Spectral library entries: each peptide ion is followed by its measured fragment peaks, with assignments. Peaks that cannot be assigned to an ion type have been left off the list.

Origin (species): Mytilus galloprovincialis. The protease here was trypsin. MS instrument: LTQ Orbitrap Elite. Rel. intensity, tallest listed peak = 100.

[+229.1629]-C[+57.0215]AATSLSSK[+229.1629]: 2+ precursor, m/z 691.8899
230.170 / 100 (tag ion)
362.206 / 30 (a1+)
376.275 / 15 (y1+)
390.200 / 42 (b1+)
433.243 / 15 (a2+)
461.238 / 26 (b2+)
463.307 / 18 (y2+)
504.279 / 10 (a3+)
532.275 / 30 (b3+)
550.339 / 24 (y3+)
605.327 / 8 (a4+)
633.322 / 25 (b4+)
663.422 / 8 (y4+)
702.345 / 10 (b5-H2O+)
720.355 / 25 (b5+)
750.456 / 17 (y5+)
805.444 / 8 (a6+)
815.423 / 6 (b6-H2O+)
833.438 / 12 (b6+)
851.503 / 12 (y6+)
920.470 / 12 (b7+)
922.540 / 10 (y7+)
993.576 / 12 (y8+)
ID confidence: 0.99